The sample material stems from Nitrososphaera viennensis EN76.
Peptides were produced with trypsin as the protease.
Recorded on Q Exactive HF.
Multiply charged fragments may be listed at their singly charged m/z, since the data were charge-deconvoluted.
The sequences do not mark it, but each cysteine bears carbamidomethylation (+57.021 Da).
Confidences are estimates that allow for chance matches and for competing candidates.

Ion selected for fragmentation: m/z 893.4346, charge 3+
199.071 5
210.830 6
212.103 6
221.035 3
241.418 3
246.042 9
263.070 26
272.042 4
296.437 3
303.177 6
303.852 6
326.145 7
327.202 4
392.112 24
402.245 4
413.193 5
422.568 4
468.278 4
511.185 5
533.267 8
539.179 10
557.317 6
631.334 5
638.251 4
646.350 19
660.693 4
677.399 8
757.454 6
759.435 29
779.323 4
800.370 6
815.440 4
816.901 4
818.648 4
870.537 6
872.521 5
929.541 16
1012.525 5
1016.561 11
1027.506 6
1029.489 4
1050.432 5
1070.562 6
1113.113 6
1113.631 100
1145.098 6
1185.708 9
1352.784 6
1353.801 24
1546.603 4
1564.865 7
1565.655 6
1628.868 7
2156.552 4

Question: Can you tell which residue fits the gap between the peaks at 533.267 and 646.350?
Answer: The gap equals 113.083 and corresponds to leucine or isoleucine (L/I), which has a residue mass of 113.084.

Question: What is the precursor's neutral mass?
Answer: 2677.282 Da; that is (m/z − 1.00728) times 3.

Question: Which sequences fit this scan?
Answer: DM(ox)EFVQFHPTGIM(ox)PSGILITEGAR (99%)

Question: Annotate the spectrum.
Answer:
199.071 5 b2-CH4SO
210.830 6 ?
212.103 6 ?
221.035 3 ?
241.418 3 ?
246.042 9 ?
263.070 26 b2
272.042 4 ?
296.437 3 ?
303.177 6 y3
303.852 6 ?
326.145 7 ?
327.202 4 ?
392.112 24 b3
402.245 4 ?
413.193 5 internal-QFH
422.568 4 ?
468.278 4 internal-PSGIL
511.185 5 a4
533.267 8 y5
539.179 10 b4
557.317 6 y11(2+)
631.334 5 ?
638.251 4 b5
646.350 19 y6
660.693 4 ?
677.399 8 ?
757.454 6 ?
759.435 29 y7
779.323 4 ?
800.370 6 ?
815.440 4 ?
816.901 4 ?
818.648 4 ?
870.537 6 ?
872.521 5 y8
929.541 16 y9
1012.525 5 y19-NH3(2+)
1016.561 11 y10
1027.506 6 ?
1029.489 4 ?
1050.432 5 b8
1070.562 6 y20(2+)
1113.113 6 ?
1113.631 100 y11
1145.098 6 ?
1185.708 9 ?
1352.784 6 ?
1353.801 24 ?
1546.603 4 ?
1564.865 7 y16-CH4SO
1565.655 6 ?
1628.868 7 y16
2156.552 4 ?

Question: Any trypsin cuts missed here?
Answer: It has none.

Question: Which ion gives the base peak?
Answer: The signal at m/z 1113.631 is annotated y11: the last 11 residues (PSGILITEGAR), charge 1+.